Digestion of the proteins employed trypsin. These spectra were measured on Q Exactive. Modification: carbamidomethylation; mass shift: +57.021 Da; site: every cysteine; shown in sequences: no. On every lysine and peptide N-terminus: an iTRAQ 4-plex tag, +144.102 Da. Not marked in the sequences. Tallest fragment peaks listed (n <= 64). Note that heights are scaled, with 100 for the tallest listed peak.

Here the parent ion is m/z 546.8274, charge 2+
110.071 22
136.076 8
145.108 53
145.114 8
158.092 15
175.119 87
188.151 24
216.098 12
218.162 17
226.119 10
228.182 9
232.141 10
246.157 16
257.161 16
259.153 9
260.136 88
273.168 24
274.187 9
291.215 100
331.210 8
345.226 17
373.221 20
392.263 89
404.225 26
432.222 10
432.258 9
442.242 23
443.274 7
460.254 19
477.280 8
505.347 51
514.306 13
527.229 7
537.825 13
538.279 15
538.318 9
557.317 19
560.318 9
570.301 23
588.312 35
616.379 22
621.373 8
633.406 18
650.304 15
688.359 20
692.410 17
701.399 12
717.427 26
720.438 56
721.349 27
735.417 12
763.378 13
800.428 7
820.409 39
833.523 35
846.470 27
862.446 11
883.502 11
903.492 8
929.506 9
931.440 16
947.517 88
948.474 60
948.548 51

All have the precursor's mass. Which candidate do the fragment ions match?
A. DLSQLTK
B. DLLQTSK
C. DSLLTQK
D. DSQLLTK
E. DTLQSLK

A, which is DLSQLTK.

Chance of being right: 0.95
Next best: DISQLTK, probability 0.05
Fragment ions, assuming the first: 145.11 intact tag | 216.10 int. SQ | 232.14 a1 | 260.14 b1 | 274.19 y1-NH3 | 291.22 y1 | 345.23 a2 | 373.22 b2 | 392.26 y2 | 432.26 a3 | 442.24 b3-H2O | 460.25 b3 | 505.35 y3 | 537.83 precursor-H2O++ | 538.32 precursor-NH3++ | 560.32 a4 | 570.30 b4-H2O | 588.31 b4 | 616.38 y4-NH3 | 633.41 y4 | 701.40 b5 | 720.44 y5 | 833.52 y6